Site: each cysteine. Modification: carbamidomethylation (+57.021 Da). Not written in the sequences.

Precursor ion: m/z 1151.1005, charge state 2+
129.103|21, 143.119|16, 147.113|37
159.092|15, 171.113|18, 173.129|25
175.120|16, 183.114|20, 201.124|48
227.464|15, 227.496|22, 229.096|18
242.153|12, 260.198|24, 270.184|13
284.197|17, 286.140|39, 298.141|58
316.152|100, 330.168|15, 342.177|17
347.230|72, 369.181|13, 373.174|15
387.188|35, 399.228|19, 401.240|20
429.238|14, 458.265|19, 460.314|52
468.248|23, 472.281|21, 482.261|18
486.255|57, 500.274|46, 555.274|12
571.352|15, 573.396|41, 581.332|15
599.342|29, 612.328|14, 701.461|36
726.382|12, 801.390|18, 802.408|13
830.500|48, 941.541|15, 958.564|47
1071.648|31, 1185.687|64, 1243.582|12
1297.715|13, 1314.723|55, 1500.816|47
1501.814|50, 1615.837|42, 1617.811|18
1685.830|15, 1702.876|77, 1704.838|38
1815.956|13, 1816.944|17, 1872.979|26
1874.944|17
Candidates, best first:
#1 VTDLGLSDWENLQEQLLSLK [very strong]
Modified residues: none
Calculated mass: 2300.1900 Da
Matched intensity: 80%
Bond coverage: 18 of 19
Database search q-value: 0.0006
Precursor neutral mass: 2300.186 Da
Residues whose order the peaks leave open: V1-T2
Peak labels: 316.152 is b3 | 1702.876 is y14 | 347.230 is y3 | 1185.687 is y10 | 298.141 is b3-18 | 486.255 is b5 | 1314.723 is y11 | 460.314 is y4 | 1501.814 is y12+i | 830.500 is y7 | 201.124 is b2 | 1500.816 is y12 | 958.564 is y8 | 1615.837 is y13 | 573.396 is y5 | 286.140 is internal DLG | 147.113 is y1 | 701.461 is y6 | 387.188 is internal TDLG | 1071.648 is y9 | 599.342 is b6 | 1872.979 is y16 | 173.129 is a2 | 260.198 is y2 | 468.248 is b5-18 | 129.103 is y1-18 | 401.240 is a4 | 183.114 is b2-18 | 399.228 is internal DLGL | 458.265 is a5 | 171.113 is internal LG | 1816.944 is y15+i | 284.197 is internal LGL | 143.119 is internal LG-28 | 159.092 is imm(W) | 941.541 is y8-17 | 1685.830 is y14-17 | 330.168 is internal TDL | 373.174 is internal GLSD | 581.332 is b6-18 | 429.238 is b4 | 1815.956 is y15 | 1297.715 is y11-17 | 242.153 is internal LQ

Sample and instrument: Peptides were produced with trypsin as the protease. Spectra from Q Exactive HF, fragmentation method HCD.